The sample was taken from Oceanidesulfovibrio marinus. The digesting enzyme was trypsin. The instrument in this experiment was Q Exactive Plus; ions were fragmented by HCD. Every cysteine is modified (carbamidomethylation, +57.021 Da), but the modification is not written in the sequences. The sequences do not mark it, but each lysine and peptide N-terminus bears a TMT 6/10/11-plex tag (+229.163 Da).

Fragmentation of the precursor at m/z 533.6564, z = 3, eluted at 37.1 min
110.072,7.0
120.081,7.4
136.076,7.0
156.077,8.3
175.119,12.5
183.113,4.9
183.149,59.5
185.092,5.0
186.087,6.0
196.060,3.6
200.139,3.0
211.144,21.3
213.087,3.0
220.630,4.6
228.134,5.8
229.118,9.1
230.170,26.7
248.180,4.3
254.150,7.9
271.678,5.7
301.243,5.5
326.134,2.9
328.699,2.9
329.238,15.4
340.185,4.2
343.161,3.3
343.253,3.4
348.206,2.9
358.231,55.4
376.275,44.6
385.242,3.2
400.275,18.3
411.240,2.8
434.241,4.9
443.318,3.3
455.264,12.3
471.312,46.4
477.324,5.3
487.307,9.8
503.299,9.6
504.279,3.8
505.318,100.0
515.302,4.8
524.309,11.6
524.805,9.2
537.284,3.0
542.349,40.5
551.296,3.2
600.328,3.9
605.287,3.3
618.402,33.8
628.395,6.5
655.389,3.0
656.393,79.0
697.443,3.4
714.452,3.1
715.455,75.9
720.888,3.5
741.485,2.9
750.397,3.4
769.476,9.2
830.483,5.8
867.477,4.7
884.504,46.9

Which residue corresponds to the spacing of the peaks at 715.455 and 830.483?
A residue mass of 115.027, that of aspartate (D), matches the observed gap of 115.028.

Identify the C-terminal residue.
Lysine (K).

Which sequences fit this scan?
#1 VAAANLDPIEK, confident

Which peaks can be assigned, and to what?
183.149 (int. PI-28), 185.092 (int. DP-28), 186.087 (int. AN), 200.139 (int. NL-28), 211.144 (int. PI), 213.087 (int. DP), 228.134 (int. NL), 229.118 (int. LD), 230.170 (cleaved tag), 301.243 (a1), 329.238 (b1), 340.185 (int. PIE), 343.161 (int. NLD), 358.231 (y4^2), 376.275 (y1), 400.275 (b2), 443.318 (a3), 471.312 (b3), 487.307 (y2-18), 505.318 (y2), 542.349 (b4), 618.402 (y3), 628.395 (a5), 656.393 (b5), 697.443 (y4-18), 715.455 (y4), 741.485 (a6), 769.476 (b6), 830.483 (y5), 867.477 (b7-17), 884.504 (b7)

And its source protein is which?
AmmeMemoRadiSam system radical SAM enzyme (amrS, A0A6P1ZC42), residues 52 to 62.

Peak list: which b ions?
b1, b2, b3, b4, b5, b6 and b7.

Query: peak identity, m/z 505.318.
Ion y2 is the peak at m/z 505.318: the last 2 residues (EK), charge 1+.